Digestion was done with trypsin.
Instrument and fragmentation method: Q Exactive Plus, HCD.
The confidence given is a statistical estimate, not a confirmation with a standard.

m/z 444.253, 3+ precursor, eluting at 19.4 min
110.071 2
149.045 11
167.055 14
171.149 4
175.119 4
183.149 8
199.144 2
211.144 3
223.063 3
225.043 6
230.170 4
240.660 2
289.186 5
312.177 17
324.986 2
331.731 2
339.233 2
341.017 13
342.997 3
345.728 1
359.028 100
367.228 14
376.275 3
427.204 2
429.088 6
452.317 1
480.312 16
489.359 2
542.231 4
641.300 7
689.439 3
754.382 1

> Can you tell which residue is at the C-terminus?
Arginine, written R.

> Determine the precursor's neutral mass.
1329.737 Da [(m/z − 1.00728) × 3].

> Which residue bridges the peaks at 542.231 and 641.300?
The step is 99.069; valine (V) has residue mass 99.068 and matches it.

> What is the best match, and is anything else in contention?
(+229.16)-HIPIVN(+0.98)DHR
Reliability: firm

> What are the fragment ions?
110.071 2 imm. H
149.045 11 none
167.055 14 none
171.149 4 none
175.119 4 y1
183.149 8 none
199.144 2 none
211.144 3 none
223.063 3 none
225.043 6 none
230.170 4 tag ion
240.660 2 b2++
289.186 5 b3++
312.177 17 y2
324.986 2 none
331.731 2 none
339.233 2 a1
341.017 13 none
342.997 3 none
345.728 1 b4++
359.028 100 none
367.228 14 b1
376.275 3 none
427.204 2 y3
429.088 6 none
452.317 1 a2
480.312 16 b2
489.359 2 none
542.231 4 y4
641.300 7 y5
689.439 3 none
754.382 1 y6

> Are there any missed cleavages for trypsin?
No site was missed.

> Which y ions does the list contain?
y1, y2, y3, y4, y5 and y6.